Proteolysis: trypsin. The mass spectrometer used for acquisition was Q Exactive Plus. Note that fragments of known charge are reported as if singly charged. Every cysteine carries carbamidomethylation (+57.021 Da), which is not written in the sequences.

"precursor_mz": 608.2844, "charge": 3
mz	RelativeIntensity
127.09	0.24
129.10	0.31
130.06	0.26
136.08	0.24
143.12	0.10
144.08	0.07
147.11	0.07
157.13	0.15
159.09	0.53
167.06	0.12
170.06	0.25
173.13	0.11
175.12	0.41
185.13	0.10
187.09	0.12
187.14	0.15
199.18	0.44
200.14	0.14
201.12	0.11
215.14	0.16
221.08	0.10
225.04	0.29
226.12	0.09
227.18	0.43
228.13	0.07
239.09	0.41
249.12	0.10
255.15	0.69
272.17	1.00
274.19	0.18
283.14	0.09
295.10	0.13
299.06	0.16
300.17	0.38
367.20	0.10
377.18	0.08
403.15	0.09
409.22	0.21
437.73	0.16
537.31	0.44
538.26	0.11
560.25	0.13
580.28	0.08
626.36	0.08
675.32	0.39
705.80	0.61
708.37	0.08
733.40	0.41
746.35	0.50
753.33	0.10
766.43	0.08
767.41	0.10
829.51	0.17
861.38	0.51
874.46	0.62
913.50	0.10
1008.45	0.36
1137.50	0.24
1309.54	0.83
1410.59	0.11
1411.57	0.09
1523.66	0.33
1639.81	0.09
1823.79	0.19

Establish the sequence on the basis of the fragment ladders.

Neutral mass 1821.831 Da (precursor m/z 608.2844, 3+).

y ladder, starting at 19.018 for water plus a proton, read from the C-terminus:
y1 175.12: +156.10 = R
y3 409.22: +234.10 = possibly A + Y, or F + S, or H + P
y4 538.26: +129.04 = E
y5 675.32: +137.06 = H
y6 746.35: +71.03 = A
y7 861.38: +115.03 = D
y8 1008.45: +147.07 = F
y9 1137.50: +129.05 = E
y11 1309.54: +172.04 = possibly D + G
y12 1410.59: +101.05 = T
y13 1523.66: +113.07 = L/I
End of the y ladder to MH+: 299.18 = possibly L/I + W

So far the sequence reads [gap 299.18]LT[gap 172.04]EFDAHE[gap 234.10]R, with masses in place of the unread parts. Mass does not tell L from I, so L stands for either.

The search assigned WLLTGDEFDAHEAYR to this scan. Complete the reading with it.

The gap of 299.18 is WL, calculated 299.163.
The gap of 172.04 is GD, calculated 172.048.
The gap of 234.10 is AY, calculated 234.100.
Its calculated mass is 1821.832 Da, and the precursor gives 1821.831.

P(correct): 99%
Annotated peaks:
136.08 imm Y
159.09 imm W
175.12 y1
187.14 internal LT-CO
199.18 internal LL-CO
215.14 internal LT
227.18 internal LL
272.17 a2
300.17 b2
403.15 internal TGDE
409.22 y3
538.26 y4
560.25 y9-H2O++
675.32 y5
705.80 y12++
746.35 y6
753.33 y13-H2O++
861.38 y7
1008.45 y8
1137.50 y9
1309.54 y11
1410.59 y12
1523.66 y13